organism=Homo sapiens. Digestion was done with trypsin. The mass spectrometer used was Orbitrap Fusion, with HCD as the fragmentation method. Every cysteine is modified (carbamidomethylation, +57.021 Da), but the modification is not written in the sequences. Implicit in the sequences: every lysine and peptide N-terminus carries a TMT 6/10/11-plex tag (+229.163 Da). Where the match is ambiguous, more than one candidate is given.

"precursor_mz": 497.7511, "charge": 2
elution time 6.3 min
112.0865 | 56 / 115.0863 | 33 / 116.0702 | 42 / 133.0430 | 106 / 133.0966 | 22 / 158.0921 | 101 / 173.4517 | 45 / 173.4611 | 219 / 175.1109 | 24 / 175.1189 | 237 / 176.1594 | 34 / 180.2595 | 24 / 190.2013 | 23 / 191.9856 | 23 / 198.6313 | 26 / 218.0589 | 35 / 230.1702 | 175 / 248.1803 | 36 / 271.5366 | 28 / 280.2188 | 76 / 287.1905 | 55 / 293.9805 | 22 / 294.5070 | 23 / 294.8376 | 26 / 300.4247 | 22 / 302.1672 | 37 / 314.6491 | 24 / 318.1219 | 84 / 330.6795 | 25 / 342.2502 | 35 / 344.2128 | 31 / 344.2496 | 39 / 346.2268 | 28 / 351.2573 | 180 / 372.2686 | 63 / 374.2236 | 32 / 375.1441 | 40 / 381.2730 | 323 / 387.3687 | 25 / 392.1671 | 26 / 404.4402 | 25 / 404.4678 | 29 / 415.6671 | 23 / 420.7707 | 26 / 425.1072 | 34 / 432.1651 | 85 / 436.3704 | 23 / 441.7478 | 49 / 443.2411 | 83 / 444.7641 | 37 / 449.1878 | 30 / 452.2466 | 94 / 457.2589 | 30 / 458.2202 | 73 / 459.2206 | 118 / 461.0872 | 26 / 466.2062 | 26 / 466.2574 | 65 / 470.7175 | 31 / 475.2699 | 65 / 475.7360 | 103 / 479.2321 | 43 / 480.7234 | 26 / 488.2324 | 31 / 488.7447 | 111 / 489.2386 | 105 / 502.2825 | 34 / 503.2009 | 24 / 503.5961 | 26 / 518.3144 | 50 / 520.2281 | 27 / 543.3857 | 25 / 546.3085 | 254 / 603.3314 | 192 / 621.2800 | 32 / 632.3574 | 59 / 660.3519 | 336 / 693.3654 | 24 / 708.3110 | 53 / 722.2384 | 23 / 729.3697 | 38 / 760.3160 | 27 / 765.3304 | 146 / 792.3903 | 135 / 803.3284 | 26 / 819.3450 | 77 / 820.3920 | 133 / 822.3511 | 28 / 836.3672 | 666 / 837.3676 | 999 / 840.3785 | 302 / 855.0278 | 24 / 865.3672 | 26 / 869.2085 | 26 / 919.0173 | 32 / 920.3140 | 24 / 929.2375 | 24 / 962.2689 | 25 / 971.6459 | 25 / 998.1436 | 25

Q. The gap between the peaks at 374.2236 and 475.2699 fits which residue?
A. The distance between the peaks is 101.0463, which fits the residue mass of threonine (T), 101.0477.

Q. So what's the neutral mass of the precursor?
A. 993.488 Da, found by subtracting 1.00728 from the m/z and multiplying the difference by 2.

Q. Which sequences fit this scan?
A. GSTAGGCR (confidence 0.99)

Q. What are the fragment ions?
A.
112.09	imm R-NH3
133.04	imm C(cam)
158.09	y1-NH3
175.12	y1
230.17	cleaved tag
287.19	b1
318.12	y2-NH3
346.23	a2
374.22	b2
375.14	y3-NH3
392.17	y3
432.17	y4-NH3
449.19	y4
457.26	b3-H2O
475.27	b3
488.74	precursor-H2O^2+
489.24	precursor-NH3^2+
503.20	y5-NH3
518.31	a4
520.23	y5
546.31	b4
603.33	b5
621.28	y6
632.36	a6
660.35	b6
708.31	y7
792.39	a7
820.39	b7

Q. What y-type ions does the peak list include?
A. y1, y3, y4, y5, y6 and y7.

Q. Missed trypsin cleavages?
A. Zero missed sites.

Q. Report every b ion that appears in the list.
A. b1, b2, b3, b4, b5, b6 and b7.

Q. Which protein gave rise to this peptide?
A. Calpain-1 catalytic subunit (CAPN1, P07384), residues 378 to 385; the same sequence is also encoded elsewhere (other genes: 2).